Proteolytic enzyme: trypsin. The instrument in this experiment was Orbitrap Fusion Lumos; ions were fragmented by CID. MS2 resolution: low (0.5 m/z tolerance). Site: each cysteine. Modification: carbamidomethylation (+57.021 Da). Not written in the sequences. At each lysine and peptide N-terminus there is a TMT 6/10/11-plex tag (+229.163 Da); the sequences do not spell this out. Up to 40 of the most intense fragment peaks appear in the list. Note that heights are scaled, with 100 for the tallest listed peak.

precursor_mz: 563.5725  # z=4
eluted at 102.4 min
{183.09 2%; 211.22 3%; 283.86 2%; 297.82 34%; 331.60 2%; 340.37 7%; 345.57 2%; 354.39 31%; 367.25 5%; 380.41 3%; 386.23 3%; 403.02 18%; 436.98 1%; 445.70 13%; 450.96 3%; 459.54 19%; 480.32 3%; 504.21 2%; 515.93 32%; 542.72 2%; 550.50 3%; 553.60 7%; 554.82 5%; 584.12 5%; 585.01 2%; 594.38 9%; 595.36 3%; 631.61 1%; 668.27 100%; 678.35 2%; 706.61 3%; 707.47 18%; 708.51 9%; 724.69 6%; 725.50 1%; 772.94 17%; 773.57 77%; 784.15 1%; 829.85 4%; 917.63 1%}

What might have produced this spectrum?
HINLPLPAPHAQYAIPNR
How sure: 0.99
Also possible: none in contention

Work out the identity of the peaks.
b3++ at 297.82 | b4++ at 354.39 | b1 at 367.25 | y3 at 386.23 | b5++ at 403.02 | y12+++ at 445.70 | b6++ at 459.54 | b2 at 480.32 | y14+++ at 515.93 | b3 at 594.38 | b3 isotope at 595.36 | y12++ at 668.27 | b4 at 707.47 | b4 isotope at 708.51 | y13++ at 724.69 | y14++ at 772.94 | b6 at 917.63

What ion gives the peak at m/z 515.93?
That peak, m/z 515.93, is y14+++: the last 14 residues (PLPAPHAQYAIPNR), charge 3+.